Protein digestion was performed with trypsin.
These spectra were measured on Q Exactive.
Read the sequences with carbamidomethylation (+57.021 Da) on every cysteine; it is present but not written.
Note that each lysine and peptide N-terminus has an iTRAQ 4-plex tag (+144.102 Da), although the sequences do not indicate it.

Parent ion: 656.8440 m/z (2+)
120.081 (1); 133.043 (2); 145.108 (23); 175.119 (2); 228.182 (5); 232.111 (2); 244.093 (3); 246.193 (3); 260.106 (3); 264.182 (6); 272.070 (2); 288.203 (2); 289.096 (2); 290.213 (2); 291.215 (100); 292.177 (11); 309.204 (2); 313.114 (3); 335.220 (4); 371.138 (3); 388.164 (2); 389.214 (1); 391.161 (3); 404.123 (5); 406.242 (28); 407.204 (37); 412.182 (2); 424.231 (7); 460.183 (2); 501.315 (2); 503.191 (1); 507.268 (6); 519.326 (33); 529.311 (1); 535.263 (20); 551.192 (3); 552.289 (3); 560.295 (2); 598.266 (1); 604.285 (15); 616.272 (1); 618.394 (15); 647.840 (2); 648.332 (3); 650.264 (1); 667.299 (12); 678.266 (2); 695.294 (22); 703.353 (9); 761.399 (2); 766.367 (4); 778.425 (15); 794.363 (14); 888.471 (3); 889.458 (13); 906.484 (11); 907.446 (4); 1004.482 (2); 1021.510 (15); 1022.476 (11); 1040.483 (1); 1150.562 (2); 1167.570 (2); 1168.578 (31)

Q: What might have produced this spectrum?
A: FDQCVLDK, probability 0.99

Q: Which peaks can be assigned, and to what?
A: {"291.22": "y1", "406.24": "y2", "519.33": "y3", "618.39": "y4", "778.43": "y5", "906.48": "y6", "1021.51": "y7", "292.18": "b1", "407.20": "b2", "535.26": "b3", "695.29": "b4", "794.36": "b5", "907.45": "b6", "1022.48": "b7", "389.21": "y2-NH3", "501.32": "y3-H2O", "761.40": "y5-NH3", "888.47": "y6-H2O", "889.46": "y6-NH3", "678.27": "b4-NH3", "264.18": "a1", "507.27": "a3", "667.30": "a4", "766.37": "a5", "647.84": "precursor-H2O^2", "648.33": "precursor-NH3^2", "232.11": "CV-CO internal", "244.09": "DQ internal", "260.11": "CV internal", "289.10": "QC internal", "388.16": "QCV internal", "404.12": "DQC internal", "503.19": "DQCV internal", "120.08": "imm(F)", "133.04": "imm(C(cam))", "145.11": "cleaved tag"}

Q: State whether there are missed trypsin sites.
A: Missed cleavages: none.

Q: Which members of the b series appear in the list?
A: b1, b2, b3, b4, b5, b6 and b7.

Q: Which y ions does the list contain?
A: y1, y2, y3, y4, y5, y6 and y7.

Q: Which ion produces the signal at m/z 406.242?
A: What appears at m/z 406.242 is y2, namely the last 2 residues (DK), charge 1+.